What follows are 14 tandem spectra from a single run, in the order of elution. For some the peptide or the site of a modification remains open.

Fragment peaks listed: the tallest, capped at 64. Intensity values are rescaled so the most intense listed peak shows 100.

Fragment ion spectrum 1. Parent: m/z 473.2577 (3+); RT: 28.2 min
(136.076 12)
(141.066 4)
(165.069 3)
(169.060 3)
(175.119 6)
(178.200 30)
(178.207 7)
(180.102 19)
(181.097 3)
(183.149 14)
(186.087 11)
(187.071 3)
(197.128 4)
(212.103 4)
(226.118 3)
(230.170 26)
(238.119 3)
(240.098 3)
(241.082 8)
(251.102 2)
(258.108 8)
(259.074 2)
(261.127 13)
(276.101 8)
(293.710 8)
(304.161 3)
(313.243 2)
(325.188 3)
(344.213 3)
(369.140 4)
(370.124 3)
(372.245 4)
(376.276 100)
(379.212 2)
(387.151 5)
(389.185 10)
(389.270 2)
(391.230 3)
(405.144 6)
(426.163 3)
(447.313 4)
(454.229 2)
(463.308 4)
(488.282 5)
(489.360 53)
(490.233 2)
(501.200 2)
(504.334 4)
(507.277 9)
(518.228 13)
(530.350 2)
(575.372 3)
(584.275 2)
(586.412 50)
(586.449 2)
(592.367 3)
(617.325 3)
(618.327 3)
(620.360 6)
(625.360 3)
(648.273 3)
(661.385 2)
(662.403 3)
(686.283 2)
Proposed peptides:
* IM[+15.9949]QEEGQPLK[+229.1629] (firm, 99%)
Fragment ions: 169.060 is int(EG-H2O) | 186.087 is int(GQ) | 187.071 is int(EG) | 197.128 is b(2)-CH4SO | 226.118 is int(QP) | 230.170 is cleaved tag | 240.098 is int(QE-H2O) | 258.108 is int(QE) | 261.127 is b(2) | 276.101 is int(M[+15.9949]Q) | 293.710 is y(3)++ | 325.188 is b(3)-CH4SO | 369.140 is int(QEE-H2O) | 376.276 is y(1) | 387.151 is int(QEE) | 389.185 is b(3) | 405.144 is int(M[+15.9949]QE) | 454.229 is b(4)-CH4SO | 489.360 is y(2) | 490.233 is a(4) | 501.200 is b(4)-NH3 | 518.228 is b(4) | 586.412 is y(3) | 686.283 is b(6)-H2O

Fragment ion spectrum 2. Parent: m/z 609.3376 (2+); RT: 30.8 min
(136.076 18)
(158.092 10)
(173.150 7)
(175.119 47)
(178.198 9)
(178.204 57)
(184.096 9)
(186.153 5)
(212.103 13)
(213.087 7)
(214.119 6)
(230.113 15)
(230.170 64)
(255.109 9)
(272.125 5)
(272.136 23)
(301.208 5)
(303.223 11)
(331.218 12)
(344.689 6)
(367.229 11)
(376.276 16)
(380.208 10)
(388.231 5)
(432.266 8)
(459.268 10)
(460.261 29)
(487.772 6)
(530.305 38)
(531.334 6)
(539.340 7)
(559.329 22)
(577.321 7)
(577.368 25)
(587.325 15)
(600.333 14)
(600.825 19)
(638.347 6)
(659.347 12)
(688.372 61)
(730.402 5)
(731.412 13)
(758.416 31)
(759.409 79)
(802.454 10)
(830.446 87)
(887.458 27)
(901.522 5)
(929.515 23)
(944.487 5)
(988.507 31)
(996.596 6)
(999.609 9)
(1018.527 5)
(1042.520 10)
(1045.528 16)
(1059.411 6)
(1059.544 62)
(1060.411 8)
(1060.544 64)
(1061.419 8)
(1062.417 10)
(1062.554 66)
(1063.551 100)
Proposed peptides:
* [+229.1629]-TEVEAAVNR (firm, 99%)
Fragment ions: 158.092 is y(1)-NH3 | 175.119 is y(1) | 214.119 is int(VN) | 230.170 is cleaved tag | 272.125 is int(EAA) | 272.136 is y(2)-NH3 | 303.223 is a(1) | 331.218 is b(1) | 388.231 is y(3) | 432.266 is a(2) | 459.268 is y(4) | 460.261 is b(2) | 530.305 is y(5) | 531.334 is a(3) | 559.329 is b(3) | 600.333 is precursor-H2O++ | 600.825 is precursor-NH3++ | 659.347 is y(6) | 688.372 is b(4) | 731.412 is a(5) | 758.416 is y(7) | 759.409 is b(5) | 802.454 is a(6) | 830.446 is b(6) | 887.458 is y(8) | 901.522 is a(7) | 929.515 is b(7)

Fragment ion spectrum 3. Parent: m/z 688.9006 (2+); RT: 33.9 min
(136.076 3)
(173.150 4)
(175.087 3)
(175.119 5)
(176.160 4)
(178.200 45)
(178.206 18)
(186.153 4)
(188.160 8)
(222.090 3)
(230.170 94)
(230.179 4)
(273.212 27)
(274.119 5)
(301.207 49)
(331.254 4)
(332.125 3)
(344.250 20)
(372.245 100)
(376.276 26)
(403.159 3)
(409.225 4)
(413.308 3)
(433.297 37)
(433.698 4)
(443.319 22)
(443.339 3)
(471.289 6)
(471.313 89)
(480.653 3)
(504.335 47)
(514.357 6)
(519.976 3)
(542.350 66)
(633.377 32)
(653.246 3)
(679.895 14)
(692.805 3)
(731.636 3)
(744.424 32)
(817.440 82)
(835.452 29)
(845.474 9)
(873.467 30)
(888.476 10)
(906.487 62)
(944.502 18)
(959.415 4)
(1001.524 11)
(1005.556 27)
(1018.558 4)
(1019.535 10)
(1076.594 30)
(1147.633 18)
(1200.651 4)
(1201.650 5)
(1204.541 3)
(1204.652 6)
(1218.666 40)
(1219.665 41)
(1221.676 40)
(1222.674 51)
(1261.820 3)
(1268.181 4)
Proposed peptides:
* [+229.1629]-QIAW[+15.9949]EQK[+229.1629] (good, 90%)
Fragment ions: 230.170 is cleaved tag | 274.119 is int(AW[+15.9949]) | 332.125 is int(W[+15.9949]E) | 376.276 is y(1) | 403.159 is int(AW[+15.9949]E) | 409.225 is y(4)-H2O++ | 443.319 is a(2) | 471.313 is b(2) | 504.335 is y(2) | 514.357 is a(3) | 542.350 is b(3) | 633.377 is y(3) | 679.895 is precursor-H2O++ | 744.424 is b(4) | 817.440 is y(4)-H2O | 835.452 is y(4) | 845.474 is a(5) | 873.467 is b(5) | 888.476 is y(5)-H2O | 906.487 is y(5) | 1001.524 is b(6)

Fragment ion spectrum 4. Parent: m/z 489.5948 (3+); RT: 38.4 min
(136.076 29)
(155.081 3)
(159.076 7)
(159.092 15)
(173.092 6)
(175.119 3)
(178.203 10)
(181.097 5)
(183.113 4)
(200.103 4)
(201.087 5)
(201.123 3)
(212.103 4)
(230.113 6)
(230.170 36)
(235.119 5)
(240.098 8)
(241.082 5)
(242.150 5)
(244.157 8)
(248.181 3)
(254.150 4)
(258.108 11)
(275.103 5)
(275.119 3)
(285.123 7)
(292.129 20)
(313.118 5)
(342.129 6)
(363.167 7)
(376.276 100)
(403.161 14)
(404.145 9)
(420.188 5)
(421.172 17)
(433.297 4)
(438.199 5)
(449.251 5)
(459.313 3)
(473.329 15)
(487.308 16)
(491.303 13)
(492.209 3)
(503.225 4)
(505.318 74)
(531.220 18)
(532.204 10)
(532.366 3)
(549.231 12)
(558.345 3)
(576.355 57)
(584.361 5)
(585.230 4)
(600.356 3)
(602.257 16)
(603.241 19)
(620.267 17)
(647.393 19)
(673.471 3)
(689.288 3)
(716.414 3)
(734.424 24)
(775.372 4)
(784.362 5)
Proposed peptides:
* QEYQALSAAEK[+229.1629] (firm, 99%)
Fragment ions: 136.076 is immonium Y | 159.076 is int(SA) | 173.092 is int(AE-CO) | 183.113 is int(LS-H2O) | 200.103 is int(QA) | 201.087 is int(AE) | 201.123 is int(LS) | 230.113 is a(2) | 230.170 is cleaved tag | 240.098 is b(2)-H2O | 241.082 is b(2)-NH3 | 244.157 is y(2)-H2O++ | 258.108 is b(2) | 292.129 is int(YQ) | 363.167 is int(YQA) | 376.276 is y(1) | 403.161 is b(3)-H2O | 404.145 is b(3)-NH3 | 421.172 is b(3) | 487.308 is y(2)-H2O | 492.209 is int(EYQA) | 505.318 is y(2) | 531.220 is b(4)-H2O | 532.204 is b(4)-NH3 | 549.231 is b(4) | 558.345 is y(3)-H2O | 576.355 is y(3) | 602.257 is b(5)-H2O | 603.241 is b(5)-NH3 | 620.267 is b(5) | 647.393 is y(4) | 716.414 is y(5)-H2O | 734.424 is y(5)

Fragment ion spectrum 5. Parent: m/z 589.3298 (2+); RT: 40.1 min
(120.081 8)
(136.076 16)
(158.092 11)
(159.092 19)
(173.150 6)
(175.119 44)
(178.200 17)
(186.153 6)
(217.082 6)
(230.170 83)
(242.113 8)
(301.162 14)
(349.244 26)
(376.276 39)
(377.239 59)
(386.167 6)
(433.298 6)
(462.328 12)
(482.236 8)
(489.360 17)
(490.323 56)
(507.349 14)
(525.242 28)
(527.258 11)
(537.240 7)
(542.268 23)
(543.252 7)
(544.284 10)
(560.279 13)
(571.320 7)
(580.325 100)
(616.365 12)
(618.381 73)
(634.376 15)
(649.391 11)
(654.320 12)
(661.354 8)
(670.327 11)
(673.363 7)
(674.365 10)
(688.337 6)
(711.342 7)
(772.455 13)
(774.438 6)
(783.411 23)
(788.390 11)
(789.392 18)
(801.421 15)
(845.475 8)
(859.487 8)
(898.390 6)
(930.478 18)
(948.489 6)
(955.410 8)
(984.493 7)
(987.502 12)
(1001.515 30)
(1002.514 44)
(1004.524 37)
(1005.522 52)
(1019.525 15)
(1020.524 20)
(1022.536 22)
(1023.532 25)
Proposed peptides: unknown

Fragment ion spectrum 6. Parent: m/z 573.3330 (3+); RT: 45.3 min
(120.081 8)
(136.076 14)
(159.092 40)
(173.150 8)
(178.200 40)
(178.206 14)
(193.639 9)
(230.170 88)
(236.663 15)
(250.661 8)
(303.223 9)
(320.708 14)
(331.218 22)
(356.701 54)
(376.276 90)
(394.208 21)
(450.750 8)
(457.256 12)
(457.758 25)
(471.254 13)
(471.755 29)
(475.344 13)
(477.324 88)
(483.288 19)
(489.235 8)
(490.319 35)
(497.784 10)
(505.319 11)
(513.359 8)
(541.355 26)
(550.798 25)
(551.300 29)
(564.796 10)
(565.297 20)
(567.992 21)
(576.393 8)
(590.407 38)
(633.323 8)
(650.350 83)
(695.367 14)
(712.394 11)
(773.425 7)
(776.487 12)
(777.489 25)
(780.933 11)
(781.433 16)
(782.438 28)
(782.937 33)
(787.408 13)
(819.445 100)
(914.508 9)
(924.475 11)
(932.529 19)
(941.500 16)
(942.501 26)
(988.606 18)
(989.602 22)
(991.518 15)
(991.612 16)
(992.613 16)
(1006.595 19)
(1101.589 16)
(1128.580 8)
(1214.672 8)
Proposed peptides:
* [+229.1629]-RNPDTQWITK[+229.1629] at M+1 (good, 90%)
Fragment ions: 159.092 is immonium W | 193.639 is b(1)++ | 230.170 is cleaved tag | 250.661 is b(2)++ | 356.701 is b(4)++ | 376.276 is y(1) | 471.254 is b(6)++ | 471.755 is b(6)++ isotope | 477.324 is y(2) | 483.288 is b(2)-NH3 | 590.407 is y(3) | 695.367 is b(4)-NH3 | 712.394 is b(4) | 776.487 is y(4) | 777.489 is y(4) isotope | 924.475 is b(6)-NH3 | 941.500 is b(6) | 942.501 is b(6) isotope

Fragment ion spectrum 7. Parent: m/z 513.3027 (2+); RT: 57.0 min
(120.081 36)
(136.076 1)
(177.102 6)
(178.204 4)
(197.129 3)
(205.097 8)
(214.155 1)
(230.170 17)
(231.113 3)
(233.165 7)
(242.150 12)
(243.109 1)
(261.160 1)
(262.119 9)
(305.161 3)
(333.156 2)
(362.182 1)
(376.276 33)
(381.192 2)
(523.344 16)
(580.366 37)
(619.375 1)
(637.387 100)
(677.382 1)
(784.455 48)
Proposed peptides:
* GAIFGGFK[+229.1629] (firm, 99%)
Fragment ions: 120.081 is immonium F | 177.102 is int(FG-CO) | 205.097 is int(FG) | 214.155 is a(3) | 230.170 is cleaved tag | 233.165 is int(IF-CO) | 242.150 is b(3) | 261.160 is int(IF) | 262.119 is int(FGG) | 376.276 is y(1) | 523.344 is y(2) | 580.366 is y(3) | 619.375 is y(4)-H2O | 637.387 is y(4) | 784.455 is y(5)

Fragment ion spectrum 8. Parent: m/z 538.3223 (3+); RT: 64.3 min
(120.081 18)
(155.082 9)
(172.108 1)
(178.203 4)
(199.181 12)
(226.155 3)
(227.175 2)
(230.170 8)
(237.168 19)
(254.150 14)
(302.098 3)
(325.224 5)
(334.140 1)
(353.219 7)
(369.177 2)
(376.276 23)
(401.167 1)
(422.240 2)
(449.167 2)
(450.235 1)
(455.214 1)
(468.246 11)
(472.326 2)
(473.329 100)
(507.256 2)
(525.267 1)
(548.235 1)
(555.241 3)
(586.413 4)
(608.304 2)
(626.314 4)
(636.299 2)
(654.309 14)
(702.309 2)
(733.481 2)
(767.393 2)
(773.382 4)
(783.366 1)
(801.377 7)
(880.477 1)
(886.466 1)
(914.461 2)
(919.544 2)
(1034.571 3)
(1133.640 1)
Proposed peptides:
* IIPGVVDGEFLPK[+229.1629] (firm, 99%)
Fragment ions: 120.081 is immonium F | 155.082 is int(PG) | 199.181 is a(2) | 227.175 is b(2) | 230.170 is cleaved tag | 237.168 is y(2)++ | 254.150 is int(PGV) | 302.098 is int(DGE) | 334.140 is int(GEF) | 353.219 is int(PGVV) | 376.276 is y(1) | 401.167 is int(VDGE) | 449.167 is int(DGEF) | 468.246 is int(PGVVD) | 473.329 is y(2) | 525.267 is int(PGVVDG) | 586.413 is y(3) | 733.481 is y(4) | 880.477 is b(9) | 919.544 is y(6) | 1034.571 is y(7) | 1133.640 is y(8)

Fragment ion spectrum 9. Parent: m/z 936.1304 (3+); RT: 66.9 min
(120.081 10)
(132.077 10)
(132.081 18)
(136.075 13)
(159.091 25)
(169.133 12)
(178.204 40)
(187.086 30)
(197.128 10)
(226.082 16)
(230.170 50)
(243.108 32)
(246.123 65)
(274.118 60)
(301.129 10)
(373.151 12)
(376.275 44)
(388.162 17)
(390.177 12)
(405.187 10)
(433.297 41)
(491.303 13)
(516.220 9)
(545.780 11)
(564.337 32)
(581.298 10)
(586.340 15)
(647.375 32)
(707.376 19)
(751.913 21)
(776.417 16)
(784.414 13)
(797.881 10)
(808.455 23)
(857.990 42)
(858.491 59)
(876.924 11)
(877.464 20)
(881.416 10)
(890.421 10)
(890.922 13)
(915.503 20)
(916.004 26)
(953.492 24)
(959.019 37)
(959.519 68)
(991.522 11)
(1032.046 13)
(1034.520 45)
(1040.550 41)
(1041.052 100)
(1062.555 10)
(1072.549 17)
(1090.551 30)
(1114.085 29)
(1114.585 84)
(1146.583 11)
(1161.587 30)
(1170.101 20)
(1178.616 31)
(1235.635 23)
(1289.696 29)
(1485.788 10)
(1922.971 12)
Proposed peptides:
* SWNQFYSDVLGRPTTLTEM[+15.9949]MGK[+229.1629] (good, 90%)
Fragment ions: 120.081 is immonium F | 136.075 is immonium Y | 159.091 is immonium W | 230.170 is cleaved tag | 246.123 is a(2) | 274.118 is b(2) | 376.275 is y(1) | 388.162 is b(3) | 390.177 is int(NQF) | 433.297 is y(2) | 516.220 is b(4) | 564.337 is y(3) | 647.375 is y(4)-CH4SO | 776.417 is y(5)-CH4SO | 876.924 is b(15)++ | 877.464 is y(6)-CH4SO | 1040.550 is y(17)-CH4SO++ | 1041.052 is y(17)-CH4SO++ isotope | 1072.549 is y(17)++ | 1289.696 is y(10)-CH4SO

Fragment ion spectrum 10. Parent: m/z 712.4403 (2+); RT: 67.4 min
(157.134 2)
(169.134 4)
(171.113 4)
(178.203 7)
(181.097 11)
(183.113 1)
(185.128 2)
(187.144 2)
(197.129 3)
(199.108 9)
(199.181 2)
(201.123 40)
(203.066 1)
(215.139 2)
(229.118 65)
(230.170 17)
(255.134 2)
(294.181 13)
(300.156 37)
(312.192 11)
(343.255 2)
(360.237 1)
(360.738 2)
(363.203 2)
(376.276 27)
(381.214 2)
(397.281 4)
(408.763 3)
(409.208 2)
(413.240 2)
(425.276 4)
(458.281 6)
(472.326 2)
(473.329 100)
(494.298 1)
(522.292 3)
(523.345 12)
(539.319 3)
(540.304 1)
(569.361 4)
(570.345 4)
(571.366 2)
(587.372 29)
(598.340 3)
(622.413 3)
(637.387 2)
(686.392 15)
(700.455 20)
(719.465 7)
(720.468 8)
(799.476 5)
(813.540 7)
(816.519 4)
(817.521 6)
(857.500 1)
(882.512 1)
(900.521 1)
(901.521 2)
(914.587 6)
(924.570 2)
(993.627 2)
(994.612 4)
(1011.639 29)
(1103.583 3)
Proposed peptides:
* DLALPTLLNPK[+229.1629] (firm, 99%)
Fragment ions: 157.134 is int(LA-CO) | 171.113 is int(PT-CO) | 181.097 is int(PT-H2O) | 185.128 is int(LA) | 187.144 is int(TL-CO) | 197.129 is int(TL-H2O) | 199.108 is int(PT) | 201.123 is a(2) | 215.139 is int(TL) | 229.118 is b(2) | 230.170 is cleaved tag | 294.181 is int(LPT-H2O) | 300.156 is b(3) | 312.192 is int(LPT) | 376.276 is y(1) | 413.240 is b(4) | 425.276 is int(LPTL) | 473.329 is y(2) | 539.319 is int(PTLLN) | 569.361 is y(3)-H2O | 570.345 is y(3)-NH3 | 587.372 is y(3) | 700.455 is y(4) | 813.540 is y(5) | 914.587 is y(6) | 993.627 is y(7)-H2O | 994.612 is y(7)-NH3 | 1011.639 is y(7)

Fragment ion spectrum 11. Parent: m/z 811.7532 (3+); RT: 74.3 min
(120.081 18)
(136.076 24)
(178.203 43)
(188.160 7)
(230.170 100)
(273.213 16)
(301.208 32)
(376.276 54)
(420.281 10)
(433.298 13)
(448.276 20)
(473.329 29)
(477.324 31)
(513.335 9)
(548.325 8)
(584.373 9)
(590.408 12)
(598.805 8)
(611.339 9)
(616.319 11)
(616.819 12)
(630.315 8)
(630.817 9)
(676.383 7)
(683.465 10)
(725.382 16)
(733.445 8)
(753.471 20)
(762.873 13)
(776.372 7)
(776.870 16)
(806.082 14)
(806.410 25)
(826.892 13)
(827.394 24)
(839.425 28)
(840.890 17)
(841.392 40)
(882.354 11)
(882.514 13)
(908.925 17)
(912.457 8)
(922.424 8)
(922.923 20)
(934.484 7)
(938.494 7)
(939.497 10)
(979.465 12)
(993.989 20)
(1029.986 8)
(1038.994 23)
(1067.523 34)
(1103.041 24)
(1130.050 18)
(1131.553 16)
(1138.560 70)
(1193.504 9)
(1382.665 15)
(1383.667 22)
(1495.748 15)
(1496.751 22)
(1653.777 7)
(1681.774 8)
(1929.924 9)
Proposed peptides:
* [+229.1629]-AFYNNVLGEYEEYITK[+229.1629] plus a sodium ion in place of a proton (+21.982 Da), site not determined (good, 90%)
Fragment ions: 120.081 is immonium F | 136.076 is immonium Y | 230.170 is cleaved tag | 273.213 is a(1) | 301.208 is b(1) | 376.276 is y(1) | 420.281 is a(2) | 448.276 is b(2) | 477.324 is y(2) | 590.408 is y(3) | 611.339 is b(3) | 725.382 is b(4) | 753.471 is y(4) | 806.082 is precursor-NH3+++ | 806.410 is precursor-NH3+++ isotope | 839.425 is b(5) | 882.514 is y(5) | 938.494 is b(6) | 1382.665 is y(9) | 1383.667 is y(9) isotope | 1495.748 is y(10) | 1496.751 is y(10) isotope

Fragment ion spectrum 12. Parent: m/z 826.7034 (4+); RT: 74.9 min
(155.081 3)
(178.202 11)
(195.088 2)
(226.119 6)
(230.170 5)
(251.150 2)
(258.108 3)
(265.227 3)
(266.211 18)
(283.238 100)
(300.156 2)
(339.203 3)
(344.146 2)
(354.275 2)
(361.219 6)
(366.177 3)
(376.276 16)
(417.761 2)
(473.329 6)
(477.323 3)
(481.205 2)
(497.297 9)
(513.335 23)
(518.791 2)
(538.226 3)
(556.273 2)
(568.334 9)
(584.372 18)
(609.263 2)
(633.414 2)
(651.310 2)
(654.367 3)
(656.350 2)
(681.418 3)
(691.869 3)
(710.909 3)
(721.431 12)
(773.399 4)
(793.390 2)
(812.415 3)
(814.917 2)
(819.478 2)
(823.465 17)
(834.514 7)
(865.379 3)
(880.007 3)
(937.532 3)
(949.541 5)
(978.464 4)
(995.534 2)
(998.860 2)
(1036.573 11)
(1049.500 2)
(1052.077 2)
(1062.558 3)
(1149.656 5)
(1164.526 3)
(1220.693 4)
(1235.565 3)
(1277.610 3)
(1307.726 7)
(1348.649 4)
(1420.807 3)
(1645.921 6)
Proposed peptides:
* [+229.1629]-VAD[-18.0106]ALANAAGHLDDLPGALSALSDLHAHK[+229.1629] (good, 85%)
Fragment ions: 155.081 is int(PG) | 195.088 is int(GH) | 226.119 is int(PGA) | 230.170 is cleaved tag | 251.150 is int(HL) | 339.203 is int(LPGA) | 344.146 is int(LDD) | 361.219 is y(4)++ | 366.177 is int(HLD) | 376.276 is y(1) | 417.761 is y(5)++ | 481.205 is int(HLDD) | 497.297 is b(3) | 513.335 is y(2) | 518.791 is y(7)++ | 568.334 is b(4) | 584.372 is y(3) | 654.367 is y(10)++ | 681.418 is b(5) | 710.909 is y(11)++ | 721.431 is y(4) | 773.399 is b(14)++ | 823.465 is y(14)++ | 834.514 is y(5) | 880.007 is y(15)++ | 937.532 is b(8) | 949.541 is y(6) | 1036.573 is y(7) | 1149.656 is y(8) | 1220.693 is y(9) | 1307.726 is y(10) | 1420.807 is y(11) | 1645.921 is y(14)

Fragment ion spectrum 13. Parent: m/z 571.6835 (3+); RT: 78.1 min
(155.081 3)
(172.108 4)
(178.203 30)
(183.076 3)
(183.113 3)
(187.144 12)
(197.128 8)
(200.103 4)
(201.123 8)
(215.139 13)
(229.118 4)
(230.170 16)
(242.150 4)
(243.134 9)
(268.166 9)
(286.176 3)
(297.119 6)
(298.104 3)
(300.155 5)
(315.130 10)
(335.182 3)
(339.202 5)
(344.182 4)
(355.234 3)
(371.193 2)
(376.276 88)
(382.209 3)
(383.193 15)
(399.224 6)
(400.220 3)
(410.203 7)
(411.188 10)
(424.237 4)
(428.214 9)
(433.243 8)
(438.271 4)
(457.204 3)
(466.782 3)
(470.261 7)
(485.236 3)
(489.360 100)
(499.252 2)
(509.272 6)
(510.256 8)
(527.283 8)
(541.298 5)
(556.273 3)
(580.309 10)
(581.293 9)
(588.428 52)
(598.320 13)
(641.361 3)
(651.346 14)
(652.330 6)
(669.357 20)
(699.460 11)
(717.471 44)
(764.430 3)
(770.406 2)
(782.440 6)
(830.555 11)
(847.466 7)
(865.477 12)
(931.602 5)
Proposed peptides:
* QADIVAALTLEVLK[+229.1629] (firm, 99%)
Fragment ions: 172.108 is a(2) | 183.076 is b(2)-NH3 | 187.144 is int(LT-CO) | 197.128 is int(LT-H2O) | 200.103 is b(2) | 201.123 is int(DI-CO) | 215.139 is int(LT) | 229.118 is int(DI) | 230.170 is cleaved tag | 242.150 is int(VAA) | 243.134 is int(LE) | 268.166 is int(ALT-H2O) | 286.176 is int(ALT) | 297.119 is b(3)-H2O | 298.104 is b(3)-NH3 | 300.155 is int(ADI) | 315.130 is b(3) | 344.182 is int(TLE) | 355.234 is int(IVAA) | 376.276 is y(1) | 399.224 is int(ADIV) | 400.220 is a(4) | 410.203 is b(4)-H2O | 411.188 is b(4)-NH3 | 428.214 is b(4) | 489.360 is y(2) | 509.272 is b(5)-H2O | 510.256 is b(5)-NH3 | 527.283 is b(5) | 580.309 is b(6)-H2O | 581.293 is b(6)-NH3 | 588.428 is y(3) | 598.320 is b(6) | 641.361 is a(7) | 651.346 is b(7)-H2O | 652.330 is b(7)-NH3 | 669.357 is b(7) | 699.460 is y(4)-H2O | 717.471 is y(4) | 764.430 is b(8)-H2O | 782.440 is b(8) | 830.555 is y(5) | 865.477 is b(9)-H2O | 931.602 is y(6)

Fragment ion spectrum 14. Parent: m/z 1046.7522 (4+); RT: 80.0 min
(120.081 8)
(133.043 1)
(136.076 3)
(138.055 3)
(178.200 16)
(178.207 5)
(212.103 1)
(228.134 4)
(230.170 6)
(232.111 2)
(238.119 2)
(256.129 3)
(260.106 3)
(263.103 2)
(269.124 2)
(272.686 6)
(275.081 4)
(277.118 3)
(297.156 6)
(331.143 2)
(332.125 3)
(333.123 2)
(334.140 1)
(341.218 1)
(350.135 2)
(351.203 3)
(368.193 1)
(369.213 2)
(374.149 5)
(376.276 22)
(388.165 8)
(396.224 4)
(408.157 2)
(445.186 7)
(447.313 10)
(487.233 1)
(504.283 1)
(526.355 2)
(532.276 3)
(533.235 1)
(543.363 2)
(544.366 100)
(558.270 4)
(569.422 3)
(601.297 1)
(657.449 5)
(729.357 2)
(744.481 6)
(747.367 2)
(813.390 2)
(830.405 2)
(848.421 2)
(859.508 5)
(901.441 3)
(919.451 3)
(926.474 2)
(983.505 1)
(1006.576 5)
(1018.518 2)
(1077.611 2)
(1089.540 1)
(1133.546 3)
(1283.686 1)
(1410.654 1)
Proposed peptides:
* INC[+57.0215]VAPGTIYSQTAVDNYGEMGQTLFEM[+15.9949]AFDSIPAK[+229.1629] (tentative, 50%)
* INC[+57.0215]VAPGTIYSQTAVDNYGEM[+15.9949]GQTLFEMAFDSIPAK[+229.1629] (tentative, 40%)
Fragment ions (first sequence): 120.081 is immonium F | 133.043 is immonium C(cam) | 136.076 is immonium Y | 228.134 is b(2) | 230.170 is cleaved tag | 232.111 is int(C[+57.0215]V-CO) | 238.119 is int(PGT-H2O) | 256.129 is int(PGT) | 260.106 is int(C[+57.0215]V) | 263.103 is int(FD) | 272.686 is y(3)++ | 275.081 is int(NC[+57.0215]) | 277.118 is int(FE) | 331.143 is int(C[+57.0215]VA) | 332.125 is int(YGE-H2O) | 334.140 is int(AFD) | 350.135 is int(YGE) | 369.213 is int(PGTI) | 374.149 is int(NC[+57.0215]V) | 376.276 is y(1) | 388.165 is b(3) | 445.186 is int(NC[+57.0215]VA) | 447.313 is y(2) | 487.233 is b(4) | 526.355 is y(3)-H2O | 532.276 is int(PGTIY) | 544.366 is y(3) | 558.270 is b(5) | 657.449 is y(4) | 744.481 is y(5) | 813.390 is b(8) | 859.508 is y(6) | 926.474 is b(9) | 1006.576 is y(7) | 1077.611 is y(8) | 1089.540 is b(10)

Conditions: The sample originates from Mus musculus. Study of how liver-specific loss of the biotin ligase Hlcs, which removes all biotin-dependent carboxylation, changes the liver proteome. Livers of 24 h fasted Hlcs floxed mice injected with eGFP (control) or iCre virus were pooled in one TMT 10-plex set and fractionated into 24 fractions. Experimental condition: run type: fraction series; material: liver; genotype: Hlcs floxed; time: 24 h fasted; tmt mix: eGFP-injected control and iCre-injected Hlcs liver knockout; fraction: 6. The peptides result from digestion with trypsin. MS instrument: Orbitrap Fusion Lumos | fragmentation: HCD.